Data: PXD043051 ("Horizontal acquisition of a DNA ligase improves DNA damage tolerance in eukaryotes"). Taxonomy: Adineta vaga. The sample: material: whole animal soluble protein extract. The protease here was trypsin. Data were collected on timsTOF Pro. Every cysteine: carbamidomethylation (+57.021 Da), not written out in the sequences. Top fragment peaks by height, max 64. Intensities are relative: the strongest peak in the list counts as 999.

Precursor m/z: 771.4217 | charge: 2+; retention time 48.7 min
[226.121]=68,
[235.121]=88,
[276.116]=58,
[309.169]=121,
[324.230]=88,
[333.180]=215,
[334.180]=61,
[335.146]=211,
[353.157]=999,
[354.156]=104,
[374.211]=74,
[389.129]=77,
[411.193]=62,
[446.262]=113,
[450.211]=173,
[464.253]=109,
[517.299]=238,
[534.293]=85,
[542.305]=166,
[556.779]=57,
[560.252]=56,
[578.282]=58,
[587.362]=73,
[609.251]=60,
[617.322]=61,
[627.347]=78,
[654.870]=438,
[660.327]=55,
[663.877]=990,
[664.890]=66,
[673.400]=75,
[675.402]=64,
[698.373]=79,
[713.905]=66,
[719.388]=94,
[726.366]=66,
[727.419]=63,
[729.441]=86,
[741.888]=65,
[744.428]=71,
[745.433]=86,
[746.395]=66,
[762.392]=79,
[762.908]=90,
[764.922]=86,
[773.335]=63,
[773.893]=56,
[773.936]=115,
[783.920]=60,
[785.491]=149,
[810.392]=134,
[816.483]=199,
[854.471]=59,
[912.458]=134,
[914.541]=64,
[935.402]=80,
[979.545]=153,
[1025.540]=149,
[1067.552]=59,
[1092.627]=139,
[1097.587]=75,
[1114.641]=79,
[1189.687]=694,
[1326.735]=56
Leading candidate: SQHPLYSVIALGEK, 0.99
Chemical formula: C70H112N18O21
Monoisotopic mass: 1540.8249 Da
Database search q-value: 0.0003
Order not shown by the fragments: S1-Q2, G12-E13
Fragment assignments: 333.18 is y3, 446.26 is y4, 517.30 is y5, 729.44 is y7, 816.48 is y8, 979.55 is y9, 1092.63 is y10, 1189.69 is y11, 1326.74 is y12, 663.88 is y12²⁺, 353.16 is b3, 450.21 is b4, 726.37 is b6, 912.46 is b8, 1025.54 is b9, 698.37 is b13²⁺, 654.87 is y12-H2O²⁺, 719.39 is y13-NH3²⁺, 335.15 is b3-H2O, 762.91 is parent-NH3²⁺, 235.12 is internal HP, 374.21 is internal PLY